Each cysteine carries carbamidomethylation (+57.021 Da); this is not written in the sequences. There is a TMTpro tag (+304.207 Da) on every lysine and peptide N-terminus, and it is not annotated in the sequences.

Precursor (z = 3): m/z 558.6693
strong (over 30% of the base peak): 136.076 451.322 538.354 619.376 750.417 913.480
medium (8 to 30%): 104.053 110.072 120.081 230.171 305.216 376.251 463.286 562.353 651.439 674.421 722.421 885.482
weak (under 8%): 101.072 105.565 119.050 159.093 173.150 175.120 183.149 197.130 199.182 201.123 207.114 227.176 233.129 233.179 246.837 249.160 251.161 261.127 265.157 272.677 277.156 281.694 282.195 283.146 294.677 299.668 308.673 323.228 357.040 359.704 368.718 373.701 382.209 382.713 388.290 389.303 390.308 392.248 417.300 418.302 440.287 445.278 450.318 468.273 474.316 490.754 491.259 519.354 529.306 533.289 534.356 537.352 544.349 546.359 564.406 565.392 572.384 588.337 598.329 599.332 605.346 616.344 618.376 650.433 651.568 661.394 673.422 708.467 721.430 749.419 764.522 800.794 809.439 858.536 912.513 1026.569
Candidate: SHSFFSLLK, 0.90
Precursor error: +3.8 ppm
Cleavages seen: 7 of 8
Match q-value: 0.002
Protein match: APC membrane recruitment protein 2 (Amer2, Q8CCJ4)
Location: 152-160
Fragment assignments: 451.322 -> y1+ | 564.406 -> y2+ | 764.522 -> y4+ | 392.248 -> b1+ | 529.306 -> b2+ | 265.157 -> b2++ | 616.344 -> b3+ | 308.673 -> b3++ | 382.209 -> b4++ | 598.329 -> b3-H2O+ | 299.668 -> b3-H2O++ | 110.072 -> Imm-H | 120.081 -> Imm-F | 305.216 -> tag ion

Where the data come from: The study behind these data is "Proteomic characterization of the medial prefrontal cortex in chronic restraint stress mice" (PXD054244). The sample originates from Mus musculus. Recorded for this sample: material: medial prefrontal cortex. Enzyme: trypsin. Instrument = Orbitrap Fusion Lumos.